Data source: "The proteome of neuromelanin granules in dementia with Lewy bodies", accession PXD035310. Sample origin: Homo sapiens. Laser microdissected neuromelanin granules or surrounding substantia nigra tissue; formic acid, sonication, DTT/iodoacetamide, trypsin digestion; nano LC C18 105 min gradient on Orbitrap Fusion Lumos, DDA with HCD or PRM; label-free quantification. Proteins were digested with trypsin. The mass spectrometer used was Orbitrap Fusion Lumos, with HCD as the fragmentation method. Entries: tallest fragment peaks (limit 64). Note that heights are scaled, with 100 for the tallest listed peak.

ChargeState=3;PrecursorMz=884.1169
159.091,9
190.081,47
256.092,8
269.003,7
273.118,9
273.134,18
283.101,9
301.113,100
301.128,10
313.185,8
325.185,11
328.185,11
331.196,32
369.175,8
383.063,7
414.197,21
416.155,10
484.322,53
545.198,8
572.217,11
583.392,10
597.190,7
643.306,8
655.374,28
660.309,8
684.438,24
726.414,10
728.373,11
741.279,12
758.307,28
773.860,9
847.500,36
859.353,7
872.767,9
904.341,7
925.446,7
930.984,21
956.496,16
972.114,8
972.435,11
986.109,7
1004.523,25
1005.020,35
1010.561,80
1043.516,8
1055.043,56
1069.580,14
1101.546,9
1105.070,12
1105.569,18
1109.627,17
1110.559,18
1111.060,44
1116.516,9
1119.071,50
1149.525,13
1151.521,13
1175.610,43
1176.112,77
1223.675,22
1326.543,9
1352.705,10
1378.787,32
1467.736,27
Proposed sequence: (+57.02)-DQLQTFSEEHPVLLTEAPLNPSK (55%); or D(+57.02)QLQTFSEEHPVLLTEAPLNPSK (15%)
Observed mass: 2649.329 Da
Fragment assignments for the first candidate:
mz,ion
301.113,b2+
1176.112,y21++ M+1
1055.043,y19++
1119.071,y20++
1111.060,y20-NH3++ M+1
1175.610,y21++
1005.020,y18++ M+1
1378.787,y13+
331.196,y3+
655.374,y6+
1004.523,y18++
414.197,b3+
930.984,y17++
1110.559,y20-NH3++
956.496,y9+
1069.580,y10+
325.185,internal PLN
726.414,y7+
273.118,a2+
283.101,b2-H2O+
643.306,b5+
313.185,y3-H2O+